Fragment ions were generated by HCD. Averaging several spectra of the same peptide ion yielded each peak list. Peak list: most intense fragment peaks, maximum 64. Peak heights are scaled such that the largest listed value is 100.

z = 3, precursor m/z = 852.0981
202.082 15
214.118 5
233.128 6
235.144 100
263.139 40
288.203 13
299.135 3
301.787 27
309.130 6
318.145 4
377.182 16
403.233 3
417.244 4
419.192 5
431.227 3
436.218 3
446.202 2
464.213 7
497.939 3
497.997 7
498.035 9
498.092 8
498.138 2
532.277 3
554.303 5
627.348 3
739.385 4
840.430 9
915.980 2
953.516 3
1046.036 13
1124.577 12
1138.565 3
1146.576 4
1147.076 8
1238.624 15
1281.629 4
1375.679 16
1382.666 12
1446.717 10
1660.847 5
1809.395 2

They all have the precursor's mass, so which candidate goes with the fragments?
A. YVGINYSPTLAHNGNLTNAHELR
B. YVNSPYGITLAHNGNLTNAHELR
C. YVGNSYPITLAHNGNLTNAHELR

Answer B: YVNSPYGITLAHNGNLTNAHELR.

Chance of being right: 0.99
Peaks accounted for:
- y2, 288.20
- y3, 417.24
- y4, 554.30
- y6, 739.39
- y7, 840.43
- y8, 953.52
- y10, 1124.58
- y11, 1238.62
- y12, 1375.68
- y13, 1446.72
- y15, 1660.85
- y17 2+, 915.98
- y19 2+, 1046.04
- y21 2+, 1146.58
- b2, 263.14
- b3, 377.18
- b4, 464.21
- b4-H2O, 446.20
- a2, 235.14
- a4, 436.22
- NS internal, 202.08
- VN internal, 214.12
- NSP internal, 299.14
- HNG internal, 309.13
- PYG internal, 318.15
- PYGI internal, 431.23
- PYGIT internal, 532.28
- y21 2+ 13C, 1147.08